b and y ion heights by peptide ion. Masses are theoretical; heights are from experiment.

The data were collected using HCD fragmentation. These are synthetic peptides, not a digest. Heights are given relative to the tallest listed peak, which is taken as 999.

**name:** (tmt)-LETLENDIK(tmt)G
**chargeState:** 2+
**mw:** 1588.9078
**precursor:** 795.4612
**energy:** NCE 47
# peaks
1044.541;280 [b7+]
929.514;60 [b6+]
904.494;40 [y6+]
815.471;160 [b5+]
775.451;60 [y5+]
686.429;230 [b4+]
661.408;70 [y4+]
573.345;639 [b3+]
546.381;370 [y3+]
472.297;999 [b2+]
433.297;430 [y2+]
343.254;829 [b1+]

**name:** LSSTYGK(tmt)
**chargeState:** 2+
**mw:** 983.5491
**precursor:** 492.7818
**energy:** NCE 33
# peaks
871.472;90 [y6+]
784.440;210 [y5+]
697.408;210 [y4+]
596.361;619 [y3+]
433.297;999 [y2+]
376.276;120 [y1+]
349.208;40 [y4++]
201.123;160 [b2+]

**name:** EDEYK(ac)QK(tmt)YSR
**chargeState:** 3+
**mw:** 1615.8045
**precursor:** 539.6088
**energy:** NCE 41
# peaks
744.388;100 [y9++]
686.875;170 [y8++]
622.353;310 [y7++]
540.822;749 [y6++]
455.769;819 [y5++]
425.214;380 [y3+]
391.740;519 [y4++]
374.119;50 [b3+]
262.151;300 [y2+]
245.077;180 [b2+]
175.119;999 [y1+]

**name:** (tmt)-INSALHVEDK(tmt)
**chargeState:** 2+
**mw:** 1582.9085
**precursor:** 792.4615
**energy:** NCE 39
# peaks
1241.669;130 [y9+]
1208.647;180 [b9+]
1127.626;50 [y8+]
1093.620;80 [b8+]
1040.594;70 [y7+]
969.557;120 [y6+]
964.578;170 [b7+]
865.509;420 [b6+]
856.473;350 [y5+]
728.450;629 [b5+]
719.414;340 [y4+]
620.345;370 [y3+]
615.366;599 [b4+]
544.329;290 [b3+]
491.303;240 [y2+]
457.297;220 [b2+]
376.276;999 [y1+]
343.254;310 [b1+]